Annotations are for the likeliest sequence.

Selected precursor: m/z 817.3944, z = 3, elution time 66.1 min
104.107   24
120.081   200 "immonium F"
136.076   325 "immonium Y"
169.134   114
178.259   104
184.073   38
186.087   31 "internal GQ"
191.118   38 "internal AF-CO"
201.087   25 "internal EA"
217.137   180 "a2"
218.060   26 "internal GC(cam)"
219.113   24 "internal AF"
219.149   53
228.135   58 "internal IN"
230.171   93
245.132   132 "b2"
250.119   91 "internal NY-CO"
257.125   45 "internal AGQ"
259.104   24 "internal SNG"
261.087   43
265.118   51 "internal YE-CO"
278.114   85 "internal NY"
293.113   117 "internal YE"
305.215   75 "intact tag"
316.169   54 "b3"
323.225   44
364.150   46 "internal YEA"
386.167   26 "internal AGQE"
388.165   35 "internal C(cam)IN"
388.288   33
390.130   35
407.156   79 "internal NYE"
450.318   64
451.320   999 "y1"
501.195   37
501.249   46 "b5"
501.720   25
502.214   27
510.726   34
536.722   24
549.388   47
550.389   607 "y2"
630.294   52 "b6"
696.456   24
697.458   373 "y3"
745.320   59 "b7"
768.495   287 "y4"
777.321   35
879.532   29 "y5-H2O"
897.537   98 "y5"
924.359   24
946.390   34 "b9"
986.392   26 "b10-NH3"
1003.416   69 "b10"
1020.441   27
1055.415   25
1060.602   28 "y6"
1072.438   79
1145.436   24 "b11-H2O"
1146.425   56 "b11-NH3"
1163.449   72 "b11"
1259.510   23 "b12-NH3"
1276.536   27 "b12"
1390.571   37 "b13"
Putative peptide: LMAGQEDSNGC(cam)INYEAFVK(tmtpro)
Conf.: 0.99
Modified residues: carbamidomethylation on C11 and a TMTpro tag on K19
Theoretical neutral mass: 2449.1578 Da
Precursor mass error: +1.4 ppm
Intensity explained: 82%
Backbone bonds with an ion: 15 of 18
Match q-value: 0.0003
Source protein: Myosin light chain 3 (Myl3, P09542)
Observed mass: 2449.161 Da
Residues the ladder does not order: L1-M2, G4-Q5, S8-N9

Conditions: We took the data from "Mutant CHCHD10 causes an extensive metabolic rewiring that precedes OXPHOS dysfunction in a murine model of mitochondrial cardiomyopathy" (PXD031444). The sample was obtained from Mus musculus. Sample details: material: heart. The proteins underwent trypsin digestion. The measurements used Orbitrap Fusion Lumos as the mass spectrometer and HCD for fragmentation.